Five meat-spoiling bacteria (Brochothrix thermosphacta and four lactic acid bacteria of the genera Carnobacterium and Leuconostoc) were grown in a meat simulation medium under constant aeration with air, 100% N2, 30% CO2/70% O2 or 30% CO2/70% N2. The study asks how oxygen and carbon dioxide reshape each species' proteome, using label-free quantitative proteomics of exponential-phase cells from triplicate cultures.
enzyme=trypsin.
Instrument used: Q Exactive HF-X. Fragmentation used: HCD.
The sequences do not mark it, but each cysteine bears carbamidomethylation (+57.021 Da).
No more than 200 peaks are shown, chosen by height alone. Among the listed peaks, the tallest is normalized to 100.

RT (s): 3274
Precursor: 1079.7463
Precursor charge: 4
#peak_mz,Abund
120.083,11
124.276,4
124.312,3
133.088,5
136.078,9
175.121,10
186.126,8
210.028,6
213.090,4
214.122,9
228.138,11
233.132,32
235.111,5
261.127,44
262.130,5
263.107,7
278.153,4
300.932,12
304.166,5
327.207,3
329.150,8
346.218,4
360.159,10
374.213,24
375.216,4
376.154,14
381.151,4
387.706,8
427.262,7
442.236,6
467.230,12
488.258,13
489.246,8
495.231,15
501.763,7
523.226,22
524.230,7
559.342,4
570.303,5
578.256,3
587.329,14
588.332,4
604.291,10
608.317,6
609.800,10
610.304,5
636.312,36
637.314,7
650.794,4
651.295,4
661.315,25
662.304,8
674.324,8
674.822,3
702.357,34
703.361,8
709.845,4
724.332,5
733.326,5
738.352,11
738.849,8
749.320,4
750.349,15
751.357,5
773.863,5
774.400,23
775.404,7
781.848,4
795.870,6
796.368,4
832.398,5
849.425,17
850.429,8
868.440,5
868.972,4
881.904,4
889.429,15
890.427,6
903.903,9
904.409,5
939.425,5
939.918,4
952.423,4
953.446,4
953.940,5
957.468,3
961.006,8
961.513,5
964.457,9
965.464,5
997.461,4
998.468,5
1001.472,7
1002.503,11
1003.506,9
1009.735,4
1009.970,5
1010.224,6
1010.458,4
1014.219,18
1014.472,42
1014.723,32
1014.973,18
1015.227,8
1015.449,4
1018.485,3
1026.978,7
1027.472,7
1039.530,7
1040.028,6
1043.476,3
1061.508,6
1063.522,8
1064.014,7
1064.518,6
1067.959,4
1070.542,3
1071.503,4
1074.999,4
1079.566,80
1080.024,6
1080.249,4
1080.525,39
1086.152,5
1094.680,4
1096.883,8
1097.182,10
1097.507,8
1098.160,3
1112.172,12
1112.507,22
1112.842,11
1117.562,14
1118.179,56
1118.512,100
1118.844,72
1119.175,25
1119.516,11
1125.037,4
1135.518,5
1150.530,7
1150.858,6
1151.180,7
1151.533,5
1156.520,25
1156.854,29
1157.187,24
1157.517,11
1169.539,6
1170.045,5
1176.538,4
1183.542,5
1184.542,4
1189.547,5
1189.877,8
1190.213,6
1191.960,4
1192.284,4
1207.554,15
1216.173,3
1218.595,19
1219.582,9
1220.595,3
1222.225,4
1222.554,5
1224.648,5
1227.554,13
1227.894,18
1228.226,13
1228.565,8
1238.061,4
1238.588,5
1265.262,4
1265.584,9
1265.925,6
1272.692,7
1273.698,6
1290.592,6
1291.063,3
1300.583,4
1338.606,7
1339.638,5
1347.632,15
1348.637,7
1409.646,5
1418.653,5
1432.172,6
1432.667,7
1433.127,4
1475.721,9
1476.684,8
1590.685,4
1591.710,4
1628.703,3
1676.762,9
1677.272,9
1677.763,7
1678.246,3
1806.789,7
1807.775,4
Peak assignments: 175.12 = y1 | 304.17 = y2 | 467.23 = y3 | 604.29 = y4 | 661.32 = y5 | 774.40 = y6 | 387.71 = y6 2+ | 889.43 = y7 | 1002.50 = y8 | 501.76 = y8 2+ | 1218.60 = y10 | 609.80 = y10 2+ | 1347.63 = y11 | 674.32 = y11 2+ | 1418.65 = y12 | 709.85 = y12 2+ | 738.35 = y13 2+ | 795.87 = y14 2+ | 1806.79 = y16 | 903.90 = y16 2+ | 953.45 = y17 2+ | 1026.98 = y18 2+ | 1169.54 = y21 2+ | 1238.06 = y22 2+ | 1432.17 = y25 2+ | 1676.76 = y30 2+ | 1118.18 = y30 3+ | 1156.52 = y31 3+ | 1189.55 = y32 3+ | 1227.55 = y33 3+ | 1265.26 = y34 3+ | 1014.22 = y36 4+ | 263.11 = b2 | 360.16 = b3 | 523.23 = b4 | 636.31 = b5 | 750.35 = b6 | 849.43 = b7 | 964.46 = b8 | 1061.51 = b9 | 1219.58 = b11 | 733.33 = b6-NH3 | 832.40 = b7-NH3 | 1591.71 = b29-NH3 2+ | 235.11 = a2 | 495.23 = a4 | 608.32 = a5 | 186.13 = NV-CO internal | 213.09 = DP internal | 214.12 = NV internal | 228.14 = IN internal | 233.13 = PY-CO internal | 261.13 = PY internal | 327.21 = INV internal | 329.15 = NVD internal | 346.22 = VFV internal | 374.21 = PYI internal | 376.15 = DPY internal | 442.24 = INVD internal | 488.26 = PYIN internal | 587.33 = PYINV internal | 702.36 = PYINVD internal | 120.08 = Imm-F | 136.08 = Imm-Y | 262.13 = PY internal iso1 | 375.22 = PYI internal iso1 | 524.23 = b4 iso1 | 588.33 = PYINV internal iso1 | 610.30 = y10 2+ iso1 | 637.31 = b5 iso1 | 674.82 = y11 2+ iso1 | 703.36 = PYINVD internal iso1 | 738.85 = y13 2+ iso1 | 751.36 = b6 iso1 | 775.40 = y6 iso1 | 796.37 = y14 2+ iso1 | 850.43 = b7 iso1 | 890.43 = y7 iso1 | 904.41 = y16 2+ iso1 | 953.94 = y17 2+ iso1 | 965.46 = b8 iso1 | 1003.51 = y8 iso1 | 1014.47 = y36 4+ iso1 | 1014.72 = y36 4+ iso2 | 1014.97 = y36 4+ iso3 | 1027.47 = y18 2+ iso1 | 1118.51 = y30 3+ iso1 | 1118.84 = y30 3+ iso2 | 1119.18 = y30 3+ iso3 | 1156.85 = y31 3+ iso1 | 1157.19 = y31 3+ iso2 | 1157.52 = y31 3+ iso3 | 1170.05 = y21 2+ iso1 | 1189.88 = y32 3+ iso1 | 1190.21 = y32 3+ iso2 | 1220.60 = b11 iso1 | 1227.89 = y33 3+ iso1 | 1228.23 = y33 3+ iso2 | 1228.57 = y33 3+ iso3 | 1348.64 = y11 iso1 | 1432.67 = y25 2+ iso1 | 1677.27 = y30 2+ iso1 | 1677.76 = y30 2+ iso2
Peptide call: FDPYINVDPGTM(ox)SPYQHGEVFVTDDGAETDLDLGHYER
Confidence in the match: 99%
Molecular formula: C190H271N47O67S | Monoisotopic mass: 4314.8964 Da | Bond coverage: 28 of 37 | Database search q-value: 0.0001 | Stretches of unproven order: F1-D2, G10-T11, M12-S13, P14-Q16, G18-V20, T23-D24, T29-D30